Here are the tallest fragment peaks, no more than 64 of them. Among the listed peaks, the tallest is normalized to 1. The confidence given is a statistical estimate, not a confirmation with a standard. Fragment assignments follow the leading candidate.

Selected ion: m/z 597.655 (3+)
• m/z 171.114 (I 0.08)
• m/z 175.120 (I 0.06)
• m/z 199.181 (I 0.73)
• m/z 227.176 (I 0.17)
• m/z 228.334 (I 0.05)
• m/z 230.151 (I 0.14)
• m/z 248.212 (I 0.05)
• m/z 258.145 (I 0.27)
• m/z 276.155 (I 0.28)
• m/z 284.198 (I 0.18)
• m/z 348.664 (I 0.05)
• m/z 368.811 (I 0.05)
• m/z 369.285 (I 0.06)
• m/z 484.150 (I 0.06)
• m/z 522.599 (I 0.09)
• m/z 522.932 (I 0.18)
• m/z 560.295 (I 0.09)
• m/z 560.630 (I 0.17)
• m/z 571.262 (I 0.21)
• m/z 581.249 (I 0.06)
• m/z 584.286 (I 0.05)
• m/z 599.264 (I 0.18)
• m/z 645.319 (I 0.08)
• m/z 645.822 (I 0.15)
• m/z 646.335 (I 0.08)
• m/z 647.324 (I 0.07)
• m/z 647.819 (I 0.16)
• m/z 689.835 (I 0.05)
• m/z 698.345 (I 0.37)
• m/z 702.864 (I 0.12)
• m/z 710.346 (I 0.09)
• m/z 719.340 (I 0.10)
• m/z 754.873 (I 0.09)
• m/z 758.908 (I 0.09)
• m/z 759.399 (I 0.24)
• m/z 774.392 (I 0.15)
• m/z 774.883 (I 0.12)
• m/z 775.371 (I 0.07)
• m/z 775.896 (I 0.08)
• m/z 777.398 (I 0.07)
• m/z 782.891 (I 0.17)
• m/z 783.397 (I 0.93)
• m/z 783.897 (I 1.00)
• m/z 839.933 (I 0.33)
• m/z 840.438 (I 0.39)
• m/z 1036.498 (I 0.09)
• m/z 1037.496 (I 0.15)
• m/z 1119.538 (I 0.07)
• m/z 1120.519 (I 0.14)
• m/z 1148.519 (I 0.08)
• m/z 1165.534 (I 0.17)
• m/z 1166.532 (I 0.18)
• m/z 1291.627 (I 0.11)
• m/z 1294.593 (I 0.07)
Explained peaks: {"y2+": 276.155, "y6+": 777.398, "y8+": 1036.498, "y9+": 1165.534, "y10++": 647.324, "y13++": 782.891, "b2+": 227.176, "b3+": 284.198, "y2-H2O+": 258.145, "y9-NH3+": 1148.519, "y13-NH3++": 774.392, "a2+": 199.181, "y9+ isotope": 1166.532}
Sequence: LLGITKEC(cam)VMRVDEK (prob. 0.99)
Mods: carbamidomethylation on C8
Bonds covered: 7 of 14
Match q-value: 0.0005
Precursor neutral mass: 1789.943 Da

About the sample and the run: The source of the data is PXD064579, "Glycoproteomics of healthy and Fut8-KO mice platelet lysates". The sample analysed here came from Mus musculus. Digested with trypsin. Which instrument and fragmentation? Orbitrap Exploris 480 and HCD.